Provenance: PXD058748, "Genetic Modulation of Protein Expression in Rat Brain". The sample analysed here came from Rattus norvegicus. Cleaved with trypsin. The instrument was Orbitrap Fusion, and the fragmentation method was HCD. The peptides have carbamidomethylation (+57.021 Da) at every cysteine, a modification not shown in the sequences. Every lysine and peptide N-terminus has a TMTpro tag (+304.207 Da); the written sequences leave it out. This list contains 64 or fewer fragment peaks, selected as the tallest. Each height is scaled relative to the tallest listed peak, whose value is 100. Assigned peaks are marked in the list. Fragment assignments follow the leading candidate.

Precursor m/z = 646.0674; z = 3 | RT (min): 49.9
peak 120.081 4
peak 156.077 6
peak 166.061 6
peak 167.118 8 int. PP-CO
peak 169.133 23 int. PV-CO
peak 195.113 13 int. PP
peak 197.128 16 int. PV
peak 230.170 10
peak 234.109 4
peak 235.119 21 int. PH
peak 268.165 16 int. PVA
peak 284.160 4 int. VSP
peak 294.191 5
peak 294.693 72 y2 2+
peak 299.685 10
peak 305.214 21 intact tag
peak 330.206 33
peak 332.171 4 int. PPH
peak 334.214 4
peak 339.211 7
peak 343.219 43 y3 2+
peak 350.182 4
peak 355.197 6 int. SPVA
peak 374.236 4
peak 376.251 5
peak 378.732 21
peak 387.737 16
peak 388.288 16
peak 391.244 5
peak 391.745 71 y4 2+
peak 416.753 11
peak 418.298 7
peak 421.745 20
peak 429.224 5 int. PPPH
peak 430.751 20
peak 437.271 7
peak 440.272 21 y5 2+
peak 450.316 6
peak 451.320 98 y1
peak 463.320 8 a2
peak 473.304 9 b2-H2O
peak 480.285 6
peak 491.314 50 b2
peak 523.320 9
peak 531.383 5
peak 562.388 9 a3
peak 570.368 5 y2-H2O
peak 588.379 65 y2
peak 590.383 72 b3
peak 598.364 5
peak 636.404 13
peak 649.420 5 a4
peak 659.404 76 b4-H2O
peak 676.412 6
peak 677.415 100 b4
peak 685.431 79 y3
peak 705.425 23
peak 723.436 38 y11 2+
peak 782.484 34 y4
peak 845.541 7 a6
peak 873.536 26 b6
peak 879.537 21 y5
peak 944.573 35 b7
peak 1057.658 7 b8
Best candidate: SVVSPVALPPPHK - almost certain, 99%
Modifications: only the fixed ones
Calculated monoisotopic mass: 1935.1803 Da
Explained intensity: 78%
Bonds covered: 10 of 12
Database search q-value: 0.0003
Organism: Rattus norvegicus
Precursor neutral mass: 1935.180 Da